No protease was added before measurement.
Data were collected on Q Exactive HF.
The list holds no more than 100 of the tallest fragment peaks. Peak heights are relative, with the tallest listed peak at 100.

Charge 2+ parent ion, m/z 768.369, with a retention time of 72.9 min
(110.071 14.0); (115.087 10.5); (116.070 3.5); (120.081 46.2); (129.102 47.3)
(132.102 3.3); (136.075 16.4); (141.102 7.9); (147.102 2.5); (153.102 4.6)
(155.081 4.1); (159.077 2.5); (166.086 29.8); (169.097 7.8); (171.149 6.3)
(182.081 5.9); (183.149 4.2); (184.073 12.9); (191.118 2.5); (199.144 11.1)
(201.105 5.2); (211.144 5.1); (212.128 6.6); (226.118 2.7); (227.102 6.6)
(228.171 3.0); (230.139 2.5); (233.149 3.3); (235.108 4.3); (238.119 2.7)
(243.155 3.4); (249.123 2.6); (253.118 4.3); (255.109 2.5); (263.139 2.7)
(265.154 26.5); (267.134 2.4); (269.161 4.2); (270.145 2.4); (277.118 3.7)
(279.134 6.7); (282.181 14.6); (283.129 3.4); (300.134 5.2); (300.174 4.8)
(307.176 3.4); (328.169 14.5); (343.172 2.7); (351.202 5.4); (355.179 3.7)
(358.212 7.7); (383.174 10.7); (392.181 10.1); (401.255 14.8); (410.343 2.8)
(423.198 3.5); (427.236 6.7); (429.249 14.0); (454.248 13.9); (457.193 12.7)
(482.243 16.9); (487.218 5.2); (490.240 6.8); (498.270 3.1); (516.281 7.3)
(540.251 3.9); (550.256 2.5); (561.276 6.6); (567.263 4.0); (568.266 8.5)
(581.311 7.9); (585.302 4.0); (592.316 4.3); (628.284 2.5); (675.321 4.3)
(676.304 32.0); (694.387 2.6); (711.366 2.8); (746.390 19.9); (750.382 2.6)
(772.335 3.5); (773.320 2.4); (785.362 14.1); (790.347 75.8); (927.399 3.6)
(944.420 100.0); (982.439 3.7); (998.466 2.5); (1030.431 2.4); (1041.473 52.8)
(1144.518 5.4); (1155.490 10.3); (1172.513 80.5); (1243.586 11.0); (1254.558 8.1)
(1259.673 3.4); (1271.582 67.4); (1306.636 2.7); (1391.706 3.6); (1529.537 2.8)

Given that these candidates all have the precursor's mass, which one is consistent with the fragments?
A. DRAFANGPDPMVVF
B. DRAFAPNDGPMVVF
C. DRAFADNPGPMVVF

Option C. Count the b and y ions that match: 11 for A, 10 for B and 13 for C.

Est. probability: 0.99
Assignments:
944.420  b9
1172.513  b11
790.347  b7
1271.582  b12
1041.473  b10
120.081  imm F
676.304  b6
166.086  y1
265.154  y2
746.390  y7
482.243  internal PGPMV
328.169  internal PMV
199.144  internal VV
1243.586  a12
383.174  internal PGPM
1155.490  b11-NH3
1254.558  b12-NH3
581.311  internal PGPMVV
490.240  b4
427.236  internal PMVV
561.276  b5
171.149  internal VV-CO
1144.518  a11
592.316  y5
155.081  internal PG
927.399  b9-NH3
772.335  b7-H2O
343.172  b3
255.109  b2-NH3
773.320  b7-NH3